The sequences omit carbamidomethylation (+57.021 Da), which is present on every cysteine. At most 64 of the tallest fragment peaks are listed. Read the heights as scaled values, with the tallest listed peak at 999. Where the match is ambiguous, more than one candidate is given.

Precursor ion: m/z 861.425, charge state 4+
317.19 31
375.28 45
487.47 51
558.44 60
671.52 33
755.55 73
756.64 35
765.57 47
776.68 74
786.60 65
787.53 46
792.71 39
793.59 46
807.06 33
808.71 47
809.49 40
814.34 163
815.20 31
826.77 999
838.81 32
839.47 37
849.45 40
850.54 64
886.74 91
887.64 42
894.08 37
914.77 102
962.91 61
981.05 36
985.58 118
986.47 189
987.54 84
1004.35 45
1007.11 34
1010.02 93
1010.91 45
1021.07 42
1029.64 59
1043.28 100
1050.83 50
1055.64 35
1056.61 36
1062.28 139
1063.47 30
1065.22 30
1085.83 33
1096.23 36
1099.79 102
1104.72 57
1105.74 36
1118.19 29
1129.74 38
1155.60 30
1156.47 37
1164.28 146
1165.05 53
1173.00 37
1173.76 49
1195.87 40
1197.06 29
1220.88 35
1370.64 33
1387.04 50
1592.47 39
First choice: KCEVTFSYNSQNAQEGTIAESIQADLAAVGIK
Match probability: 0.90
PTMs: only the fixed ones
Formula: C147H236N40O53S
Intensity explained: 14%
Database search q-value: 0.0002
Residues whose order the peaks leave open: K1-I18, E20-I22, Q23-A24, A28-V29, I31-K32
What each peak is:
317.19	y(3)
487.47	y(5)
558.44	y(6)
671.52	y(7)
786.60	y(8)
985.58	y(10)
1029.64	b(18)++
1065.22	b(19)++
1592.47	b(30)++
1164.28	b(21)-H2O++

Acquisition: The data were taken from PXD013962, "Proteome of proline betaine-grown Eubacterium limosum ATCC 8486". The origin of the sample is Eubacterium limosum. Sample details: strain: ATCC 8486; material: cells; medium: defined medium with 50 mM proline betaine; treatment: growth substrate proline betaine. The digesting enzyme was trypsin. MS instrument: Orbitrap Fusion. The fragment scans are low resolution (about ±0.5 m/z).